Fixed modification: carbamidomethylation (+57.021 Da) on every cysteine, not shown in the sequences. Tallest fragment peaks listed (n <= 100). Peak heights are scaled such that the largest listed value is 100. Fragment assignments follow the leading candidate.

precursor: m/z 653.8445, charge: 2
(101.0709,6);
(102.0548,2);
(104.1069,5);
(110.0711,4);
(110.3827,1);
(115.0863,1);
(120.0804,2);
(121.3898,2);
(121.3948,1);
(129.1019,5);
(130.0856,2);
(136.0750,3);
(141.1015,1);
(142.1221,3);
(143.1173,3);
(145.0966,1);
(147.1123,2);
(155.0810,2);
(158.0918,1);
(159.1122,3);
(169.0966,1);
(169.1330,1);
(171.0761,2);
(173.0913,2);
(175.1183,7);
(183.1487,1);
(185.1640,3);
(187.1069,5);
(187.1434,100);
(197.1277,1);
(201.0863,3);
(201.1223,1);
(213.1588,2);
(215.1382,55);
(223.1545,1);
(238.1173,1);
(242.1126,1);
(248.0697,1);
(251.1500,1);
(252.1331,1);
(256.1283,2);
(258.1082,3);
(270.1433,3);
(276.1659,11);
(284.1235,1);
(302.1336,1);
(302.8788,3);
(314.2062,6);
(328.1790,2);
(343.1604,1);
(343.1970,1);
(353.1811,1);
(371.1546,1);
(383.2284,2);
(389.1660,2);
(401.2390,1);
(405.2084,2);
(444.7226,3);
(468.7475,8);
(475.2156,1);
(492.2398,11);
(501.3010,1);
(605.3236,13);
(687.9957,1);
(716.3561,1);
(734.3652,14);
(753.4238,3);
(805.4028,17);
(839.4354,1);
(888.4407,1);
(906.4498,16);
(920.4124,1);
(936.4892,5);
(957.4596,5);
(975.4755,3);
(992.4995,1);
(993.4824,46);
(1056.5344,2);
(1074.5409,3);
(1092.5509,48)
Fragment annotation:
* 175.1183 = y1 +R
* 276.1659 = y2 +T
* 405.2084 = y3 +E
* 492.2398 = y4 +S
* 605.3236 = y5 +I
* 734.3652 = y6 +Q[Deamidated]
* 805.4028 = y7 +A
* 906.4498 = y8 +T
* 993.4824 = y9 +S
* 1092.5509 = y10 +V
* 215.1382 = b2 +TI
* 314.2062 = b3 +V
* 401.2390 = b4 +S
* 158.0918 = y1-NH3
* 475.2156 = y4-NH3
* 716.3561 = y6-H2O
* 888.4407 = y8-H2O
* 444.7226 = y8-H2O^2
* 975.4755 = y9-H2O
* 1074.5409 = y10-H2O
* 197.1277 = b2-H2O
* 383.2284 = b4-H2O
* 187.1434 = a2
* 145.0966 = int(TA-CO)
* 155.0810 = int(TA-H2O)
* 159.1122 = int(VS-CO)
* 169.0966 = int(VS-H2O)
* 173.0913 = int(TA)
* 185.1640 = int(IV-CO)
* 187.1069 = int(VS)
* 201.0863 = int(AQ[Deamidated])
* 201.1223 = int(IS)
* 213.1588 = int(IV)
* 284.1235 = int(TAQ[Deamidated]-H2O)
* 302.1336 = int(TAQ[Deamidated])
* 389.1660 = int(STAQ[Deamidated])
* 102.0548 = imm(E)
Peptide call: TIVSTAQ[Deamidated]ISETR
ID confidence: 0.99
Modified residues: deamidation on Q7 | Precursor mass error: -2.4 ppm | Share of listed intensity explained: 79% | Cleavages seen: 10 of 11 | Source protein: Titin (Ttn, A2ASS6) | Residues: 206-217 | Precursor neutral mass: 1305.674 Da | Residues the ladder does not order: T1-I2

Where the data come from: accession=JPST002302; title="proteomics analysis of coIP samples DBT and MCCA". Sample species: Mus musculus. Experimental condition: genotype: wild type; treatment: anti-MCCA antibody pull-down. Enzyme used for proteolysis: trypsin. Peptides were fragmented with HCD and the spectra were recorded on Q Exactive.